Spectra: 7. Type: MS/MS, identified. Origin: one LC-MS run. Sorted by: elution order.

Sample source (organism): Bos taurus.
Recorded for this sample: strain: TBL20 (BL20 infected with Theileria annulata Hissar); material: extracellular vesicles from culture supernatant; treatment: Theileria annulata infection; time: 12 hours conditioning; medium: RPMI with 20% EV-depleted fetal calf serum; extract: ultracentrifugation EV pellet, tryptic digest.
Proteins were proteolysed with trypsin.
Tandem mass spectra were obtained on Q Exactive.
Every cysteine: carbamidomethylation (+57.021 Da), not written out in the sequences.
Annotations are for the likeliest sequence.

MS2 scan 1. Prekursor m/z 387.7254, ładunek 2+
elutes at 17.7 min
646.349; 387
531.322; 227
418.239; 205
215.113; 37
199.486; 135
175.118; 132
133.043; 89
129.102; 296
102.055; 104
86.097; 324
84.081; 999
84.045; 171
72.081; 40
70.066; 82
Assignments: y1 +R = 175.12; y4 +SVG = 418.24; y5 +I = 531.32; y6 +D = 646.35; y2-NH3 = 215.11; V immonium = 72.08; K-NH3 immonium = 84.08; L/I immonium = 86.10
Top candidate: KDISVGR, probability 99%
Elemental formula: C32H59N11O11
Intensity explained: 73%
Taxon: Bos taurus
Observed mass: 773.436 Da

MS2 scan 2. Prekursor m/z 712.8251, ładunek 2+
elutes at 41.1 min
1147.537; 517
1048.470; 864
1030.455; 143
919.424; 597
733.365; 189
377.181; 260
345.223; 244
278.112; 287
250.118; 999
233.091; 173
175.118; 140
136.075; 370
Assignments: y1 +R = 175.12; y3 +GL = 345.22; y6 +CVE = 733.37; y8 +GE = 919.42; y9 +E = 1048.47; y10 +V = 1147.54; b2 +NY = 278.11; b3 +V = 377.18; y9-H2O = 1030.46; a2 = 250.12; Y immonium = 136.08
Top candidate: NYVEGECVEGLR, probability 99%
Elemental formula: C59H93N17O22S
Intensity explained: 96%
Observed mass: 1423.636 Da

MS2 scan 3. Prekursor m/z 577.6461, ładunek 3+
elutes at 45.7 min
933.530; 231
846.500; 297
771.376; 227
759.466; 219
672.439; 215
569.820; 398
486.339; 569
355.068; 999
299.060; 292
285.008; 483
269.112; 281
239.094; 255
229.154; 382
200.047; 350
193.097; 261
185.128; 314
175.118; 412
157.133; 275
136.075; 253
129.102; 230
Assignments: y1 +R = 175.12; y4 +VVL = 486.34; y6 +SV = 672.44; y7 +S = 759.47; y8 +S = 846.50; y9 +S = 933.53; b2 +AL = 185.13; a2 = 157.13
Top candidate: ALTPSEQASSSSVVVLR, probability 90%
Elemental formula: C73H127N21O27
Intensity explained: 36%
Taxon: Bos taurus
Observed mass: 1729.916 Da

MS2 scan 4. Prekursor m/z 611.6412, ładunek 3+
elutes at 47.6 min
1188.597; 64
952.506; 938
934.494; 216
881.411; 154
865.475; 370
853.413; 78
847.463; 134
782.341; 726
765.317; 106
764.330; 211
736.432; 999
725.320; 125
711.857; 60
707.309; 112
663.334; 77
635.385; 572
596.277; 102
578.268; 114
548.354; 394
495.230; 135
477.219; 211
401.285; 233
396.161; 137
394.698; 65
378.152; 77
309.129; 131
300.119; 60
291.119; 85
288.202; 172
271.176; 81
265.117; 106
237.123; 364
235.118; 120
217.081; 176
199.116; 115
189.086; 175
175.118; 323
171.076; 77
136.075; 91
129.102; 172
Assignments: y1 +R = 175.12; y2 +I = 288.20; y3 +L = 401.29; y4 +F = 548.35; y5 +S = 635.39; y6 +T = 736.43; y7 +E = 865.48; y8 +S = 952.51; b3 +NGH = 309.13; b4 +S = 396.16; b5 +V = 495.23; b6 +T = 596.28; b7 +E = 725.32; b8 +G = 782.34; b9 +V = 881.41; y2-NH3 = 271.18; y7-H2O = 847.46; y8-H2O = 934.49; b3-H2O = 291.12; b4-H2O = 378.15; b5-H2O = 477.22; b6-H2O = 578.27; b7-H2O = 707.31; b8-H2O = 764.33; b8-NH3 = 765.32; a9 = 853.41; int. TS-H2O = 171.08; int. TS = 189.09; int. SE = 217.08
Top candidate: NGHSVTEGVSETSFLIR, probability 99%
Elemental formula: C78H125N23O28
Intensity explained: 85%
Taxon: Bos taurus
Observed mass: 1831.902 Da

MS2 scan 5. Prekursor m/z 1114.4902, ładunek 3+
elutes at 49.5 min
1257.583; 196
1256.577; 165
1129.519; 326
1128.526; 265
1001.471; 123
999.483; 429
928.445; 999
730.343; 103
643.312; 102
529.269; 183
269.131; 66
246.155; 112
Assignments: y2 +AR = 246.16; y5 +GPE = 529.27; y6 +N = 643.31; y7 +S = 730.34; y9 +PT = 928.45; y10 +A = 999.48; y11 +E = 1128.53; y13 +GA = 1256.58; y11 iso1 = 1129.52; y13 iso1 = 1257.58
Top candidate: AGPASSLTGEEEPLVCNEDEGAEAPTSNGPEAR, probability 90%
Elemental formula: C135H213N39O58S
Intensity explained: 94%
Taxon: Bos taurus
Observed mass: 3340.449 Da

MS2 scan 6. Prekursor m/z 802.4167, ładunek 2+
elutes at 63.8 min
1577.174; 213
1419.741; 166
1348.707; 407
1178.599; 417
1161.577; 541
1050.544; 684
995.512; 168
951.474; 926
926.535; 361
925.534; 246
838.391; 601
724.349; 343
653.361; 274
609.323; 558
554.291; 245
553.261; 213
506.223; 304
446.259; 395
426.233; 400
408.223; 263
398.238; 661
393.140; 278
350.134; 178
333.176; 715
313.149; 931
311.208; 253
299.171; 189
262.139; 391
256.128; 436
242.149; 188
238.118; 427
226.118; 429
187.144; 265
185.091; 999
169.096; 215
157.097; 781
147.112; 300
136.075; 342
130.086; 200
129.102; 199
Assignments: y1 +K = 147.11; y2 +D = 262.14; y3 +A = 333.18; y4 +L = 446.26; y5 +Y = 609.32; y6 +D = 724.35; y7 +N = 838.39; y8 +L = 951.47; y9 +V = 1050.54; y10 +Q = 1178.60; y12 +GL = 1348.71; y13 +A = 1419.74; b2 +SP = 185.09; b3 +A = 256.13; b4 +G = 313.15; b5 +L = 426.23; b6 +Q = 554.29; b7 +V = 653.36; b10 +LND = 995.51; y1-H2O = 129.10; y1-NH3 = 130.09; y10-NH3 = 1161.58; b3-H2O = 238.12; b5-H2O = 408.22; a2 = 157.10; a5 = 398.24; int. PA = 169.10; int. PAG = 226.12; int. LQ = 242.15; int. GLQ = 299.17; int. NDY = 393.14; int. LNDY = 506.22; Y immonium = 136.08
Top candidate: SPAGLQVLNDYLADK, probability 99%
Elemental formula: C71H114N18O24
Intensity explained: 89%
Observed mass: 1602.819 Da

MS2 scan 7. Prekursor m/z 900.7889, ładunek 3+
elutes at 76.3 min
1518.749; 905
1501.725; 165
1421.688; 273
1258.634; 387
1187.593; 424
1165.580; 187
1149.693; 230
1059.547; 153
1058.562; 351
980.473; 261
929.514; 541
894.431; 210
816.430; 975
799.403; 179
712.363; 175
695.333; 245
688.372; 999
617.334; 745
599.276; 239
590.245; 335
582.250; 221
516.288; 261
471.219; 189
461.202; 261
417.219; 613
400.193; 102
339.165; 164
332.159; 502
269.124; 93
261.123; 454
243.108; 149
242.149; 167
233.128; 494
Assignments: y3 +NQR = 417.22; y4 +V = 516.29; y5 +T = 617.33; y6 +A = 688.37; y7 +Q = 816.43; y8 +L = 929.51; y9 +E = 1058.56; y10 +E = 1187.59; y11 +A = 1258.63; y12 +Y = 1421.69; y13 +P = 1518.75; b2 +QN = 243.11; b4 +LD = 471.22; b5 +Q = 599.28; b6 +L = 712.36; y3-NH3 = 400.19; y7-NH3 = 799.40; y13-NH3 = 1501.73; b3-NH3 = 339.17; b5-NH3 = 582.25; b6-NH3 = 695.33; b8-NH3 = 894.43; b9-H2O = 980.47; b11-NH3 = 1165.58; int. PY-CO = 233.13; int. QL = 242.15; int. PY = 261.12; int. APY = 332.16; int. PYAE = 461.20; int. PYAEE = 590.25
Top candidate: QNLDQLQASLAPYAEELQATVNQR, probability 99%
Elemental formula: C115H186N34O41
Intensity explained: 96%
Taxon: Bos taurus
Observed mass: 2699.345 Da